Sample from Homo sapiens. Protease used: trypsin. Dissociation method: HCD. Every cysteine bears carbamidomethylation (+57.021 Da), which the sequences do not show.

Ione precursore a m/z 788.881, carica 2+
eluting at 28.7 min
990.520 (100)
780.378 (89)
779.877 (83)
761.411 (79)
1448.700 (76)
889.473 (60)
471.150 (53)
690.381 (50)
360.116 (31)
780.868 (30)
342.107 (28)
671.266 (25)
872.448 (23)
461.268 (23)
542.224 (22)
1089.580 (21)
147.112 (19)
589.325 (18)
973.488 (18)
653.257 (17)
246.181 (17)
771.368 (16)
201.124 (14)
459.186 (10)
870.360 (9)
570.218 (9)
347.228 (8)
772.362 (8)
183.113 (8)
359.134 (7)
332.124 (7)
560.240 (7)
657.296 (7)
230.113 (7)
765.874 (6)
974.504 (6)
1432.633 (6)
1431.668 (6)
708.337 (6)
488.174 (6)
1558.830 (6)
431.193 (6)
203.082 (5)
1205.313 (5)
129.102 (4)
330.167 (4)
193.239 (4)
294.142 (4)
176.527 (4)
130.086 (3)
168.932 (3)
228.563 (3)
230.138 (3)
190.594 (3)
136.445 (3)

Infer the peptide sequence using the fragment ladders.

The neutral mass calculated from the precursor m/z 788.881 and charge 2+ is 1575.747 Da.

Reading the y ions from the C-terminus, with water plus a proton (19.018) as the start:
y1 147.112: +128.094 = K
y2 246.181: +99.069 = V
y3 347.228: +101.047 = T
y4 461.268: +114.040 = N
y5 589.325: +128.057 = Q
y6 690.381: +101.056 = T
y7 761.411: +71.030 = A
y8 889.473: +128.062 = Q
y9 990.520: +101.047 = T
y10 1089.580: +99.060 = V
What remains between the final y ion and the whole peptide (MH+)? 487.17 = a gap, not read here

b series read N-terminus first; origin at a proton (1.007):
b 359.134: +358.127 = a gap, not read here
b 488.174: +129.040 = E

Sequence with mass gaps: <358.127>EVTQATQNTVK.

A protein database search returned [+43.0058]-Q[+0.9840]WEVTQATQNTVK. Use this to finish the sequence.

[+43.0058]-Q[+0.9840]W accounts for the 358.127 gap (calc. 358.128).
Whole peptide: calculated 1575.753 Da, measured 1575.747.

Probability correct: 0.99
Matched peaks: 990.520 is y9 | 780.378 is prec-NH3(2+) | 779.877 is prec-H2O(2+) | 761.411 is y7 | 889.473 is y8 | 471.150 is b3-NH3 | 690.381 is y6 | 342.107 is b2-NH3 | 671.266 is b5-NH3 | 872.448 is y8-NH3 | 461.268 is y4 | 1089.580 is y10 | 147.112 is y1 | 589.325 is y5 | 973.488 is y9-NH3 | 246.181 is y2 | 201.124 is int. VT | 870.360 is b7-NH3 | 570.218 is b4-NH3 | 347.228 is y3 | 183.113 is int. VT-H2O | 359.134 is b2 | 230.113 is int. TQ | 488.174 is b3 | 129.102 is y1-H2O | 330.167 is int. EVT | 130.086 is y1-NH3